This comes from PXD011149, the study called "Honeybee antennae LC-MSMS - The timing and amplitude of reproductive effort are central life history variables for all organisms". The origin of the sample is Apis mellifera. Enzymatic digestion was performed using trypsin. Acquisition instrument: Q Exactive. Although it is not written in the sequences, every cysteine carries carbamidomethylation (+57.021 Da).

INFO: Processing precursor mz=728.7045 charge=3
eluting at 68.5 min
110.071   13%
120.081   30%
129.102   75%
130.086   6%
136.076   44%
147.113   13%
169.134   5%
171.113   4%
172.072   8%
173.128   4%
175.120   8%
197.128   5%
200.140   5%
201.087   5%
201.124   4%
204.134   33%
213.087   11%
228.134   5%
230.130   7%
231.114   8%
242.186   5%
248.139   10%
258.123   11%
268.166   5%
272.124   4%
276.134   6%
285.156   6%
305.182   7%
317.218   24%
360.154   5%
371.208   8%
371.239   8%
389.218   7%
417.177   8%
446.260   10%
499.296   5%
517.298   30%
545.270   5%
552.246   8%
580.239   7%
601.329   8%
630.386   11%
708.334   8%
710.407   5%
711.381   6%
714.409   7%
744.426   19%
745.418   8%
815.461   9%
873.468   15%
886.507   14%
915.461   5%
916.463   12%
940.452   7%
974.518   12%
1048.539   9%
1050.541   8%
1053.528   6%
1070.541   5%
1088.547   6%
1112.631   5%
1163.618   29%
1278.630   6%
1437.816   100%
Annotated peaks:
mz,ion
129.102,y1-H2O
136.076,Y immonium
204.134,y2
120.081,F immonium
517.298,y5
317.218,y3
744.426,y7
873.468,y8
147.113,y1
974.518,y9
916.463,b8-NH3
258.123,b2-H2O
630.386,y6
213.087,PD internal
446.260,y4
248.139,a2
371.208,b3-H2O
417.177,PDFG internal
580.239,PDFGY internal
389.218,b3
711.381,b6-H2O
276.134,b2
1088.547,y10
130.086,y1-NH3
200.140,NI-CO internal
1070.541,y10-H2O
228.134,NI internal
242.186,LK internal
201.087,AE internal
360.154,PDF internal
171.113,LG internal
Proposed peptides: {"QFLKPDFGYNTENIAELGK": "99%"}
Precursor mass error: +0.8 ppm; Bond coverage: 12 of 18; Protein: Apolipophorins (LOC408961, A0A7M7SQ18); Protein positions: 2426-2444; Organism: Apis mellifera; Measured neutral mass: 2183.092 Da; Order not fixed by the main ion series: Q1-F2, K4-Y9
Likely interfering peptide: ALKPTLGLIDPNHTLSLPER (3+, m/z 729.08): y1 175.120, y5 601.329, y6 714.409, y7 815.461, y10 1163.618